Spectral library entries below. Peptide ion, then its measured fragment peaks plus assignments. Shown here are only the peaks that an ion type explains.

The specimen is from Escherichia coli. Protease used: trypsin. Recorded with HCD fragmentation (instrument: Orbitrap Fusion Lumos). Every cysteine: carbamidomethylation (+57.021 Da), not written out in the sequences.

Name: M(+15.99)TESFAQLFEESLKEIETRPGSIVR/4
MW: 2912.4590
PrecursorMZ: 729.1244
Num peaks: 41
175.120 3 y1
185.093 3 b2-CH4SO
200.104 3 AQ internal
221.096 10 a2
231.081 3 b2-H2O
249.091 29 b2
360.124 3 b3-H2O
378.135 9 b3
443.269 12 y8^2
447.157 2 b4-H2O
465.167 3 b4
564.333 5 y10^2
571.991 3 y15^3
615.005 3 y16^3
628.380 3 y6
628.854 6 y11^2
664.028 11 y17^3
692.902 7 y12^2
701.723 12 y18^3
713.126 19 precursor-CH4SO^4
713.377 28 precursor-CH4SO^4 iso1
713.628 24 precursor-CH4SO^4 iso2
724.623 56 precursor-H2O^4
724.874 100 precursor-NH3^4
725.124 93 precursor-NH3^4 iso1
744.409 12 y19^3
749.444 4 y13^2
768.088 31 y20^3
792.961 10 y14^2
817.111 19 y21^3
846.122 38 y22^3
857.482 11 y15^2
889.136 28 y23^3
889.470 51 y23^3 iso1
922.003 21 y16^2
922.818 7 y24^3
995.537 32 y17^2
1052.079 19 y18^2
1107.600 3 y19-NH3^2
1116.108 8 y19^2
1151.627 5 y20^2
Probability correct: 0.99

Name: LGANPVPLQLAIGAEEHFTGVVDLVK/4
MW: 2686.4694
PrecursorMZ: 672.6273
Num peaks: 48
171.113 3 b2
183.150 3 PL-CO internal
197.129 2 PV internal
211.145 3 PL internal
228.171 3 y2-H2O
242.151 5 b3
246.182 3 y2
311.172 2 NPV internal
339.204 17 PLQ internal
356.194 12 b4
359.267 3 y3
436.221 4 b5-NH3
453.248 8 b5
474.294 3 y4
523.325 3 PLQLA internal
535.290 10 b6-NH3
538.625 8 y15^3
552.316 26 b6
557.818 3 y10^2
573.362 2 y5
599.998 3 y17^3
622.340 3 y11^2
642.685 4 y18^3
649.369 4 b7
686.861 5 y12^2
712.731 15 y20^3
713.065 23 y20^3 iso1
722.380 14 y13^2
729.453 5 y7
750.891 100 y14^2
762.454 12 b8
807.433 69 y15^2
830.501 5 y8
842.952 50 y16^2
873.486 4 b9-NH3
890.512 34 b9
899.494 36 y17^2
955.011 4 y18-NH3^2
963.523 7 y18^2
964.024 10 y18^2 iso1
977.569 4 y9
1003.596 12 b10
1057.607 3 b11-NH3
1060.080 3 y20-NH3^2
1060.580 5 y20-NH3^2 iso1
1068.592 22 y20^2
1074.633 20 b11
1114.628 3 y10
Probability correct: 0.99

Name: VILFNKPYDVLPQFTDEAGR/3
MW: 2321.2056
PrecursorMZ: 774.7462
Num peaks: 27
185.165 10 a2
213.160 10 b2
226.119 9 PQ internal
326.245 3 b3
432.222 4 y4
501.738 2 y9-H2O^2
502.230 4 y9-NH3^2
510.743 86 y9^2
545.802 10 b9^2
547.250 3 y5
567.285 7 y10^2
588.304 3 PYDVL internal
595.337 17 b10^2
648.297 9 y6
651.879 13 b11^2
715.453 2 b6
795.367 20 y7
837.969 4 b14^2
923.426 9 y8
998.996 5 y17^2
1020.479 100 y9
1055.538 15 y18^2
1090.597 20 b9
1133.563 4 y10
1189.666 25 b10
1302.751 40 b11
1607.775 3 y14
Probability correct: 0.99